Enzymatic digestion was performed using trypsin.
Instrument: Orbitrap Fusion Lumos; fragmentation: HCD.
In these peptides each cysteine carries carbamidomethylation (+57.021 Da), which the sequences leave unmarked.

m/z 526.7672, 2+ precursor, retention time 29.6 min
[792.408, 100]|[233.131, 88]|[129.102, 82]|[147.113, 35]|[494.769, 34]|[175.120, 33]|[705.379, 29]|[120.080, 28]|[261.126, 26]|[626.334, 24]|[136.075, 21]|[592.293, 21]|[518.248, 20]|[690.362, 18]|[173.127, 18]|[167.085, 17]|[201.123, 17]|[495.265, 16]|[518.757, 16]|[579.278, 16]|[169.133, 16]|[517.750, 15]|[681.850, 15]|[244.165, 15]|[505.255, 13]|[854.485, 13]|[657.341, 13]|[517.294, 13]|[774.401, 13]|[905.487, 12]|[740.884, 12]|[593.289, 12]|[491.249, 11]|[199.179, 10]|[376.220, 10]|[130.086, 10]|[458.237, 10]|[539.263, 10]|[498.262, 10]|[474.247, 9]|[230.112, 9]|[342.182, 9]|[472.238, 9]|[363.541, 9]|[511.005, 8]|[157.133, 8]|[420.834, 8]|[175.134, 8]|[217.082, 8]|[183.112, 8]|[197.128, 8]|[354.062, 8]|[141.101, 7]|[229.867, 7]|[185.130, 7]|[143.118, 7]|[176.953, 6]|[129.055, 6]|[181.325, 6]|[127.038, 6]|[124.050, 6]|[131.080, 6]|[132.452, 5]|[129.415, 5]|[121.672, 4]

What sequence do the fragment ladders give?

Precursor (2+) at m/z 526.7672: neutral mass 1051.520 Da.

From the C-terminus, the y series, with water plus one proton (19.018) as its origin:
y1 147.113: +128.095 = K
y3 376.220: +229.107 = a gap (could be Q + T, in either order)
y4 491.249: +115.029 = D
y5 592.293: +101.044 = T
y6 705.379: +113.086 = L/I
y7 792.408: +87.029 = S
y8 905.487: +113.079 = L/I
From the last y ion to the intact peptide (MH+): 147.04 = M(+15.99)

These singly charged ions give only part of the sequence: M(+15.99)LSLTD{229.107}K. L stands for leucine or isoleucine, which have the same mass.

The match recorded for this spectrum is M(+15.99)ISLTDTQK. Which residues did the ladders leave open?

- TQ: calculated 229.106, observed 229.107
The whole peptide comes to 1051.522 Da, against 1051.520 measured.

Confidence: high
Fragment annotation:
129.102: y1-H2O
130.086: y1-NH3
147.113: y1
197.128: b2-CH4SO
233.131: a2
261.126: b2
376.220: y3
491.249: y4
494.769: precursor-CH4SO++
518.248: precursor-NH3++
592.293: y5
705.379: y6
774.401: y7-H2O
792.408: y7
905.487: y8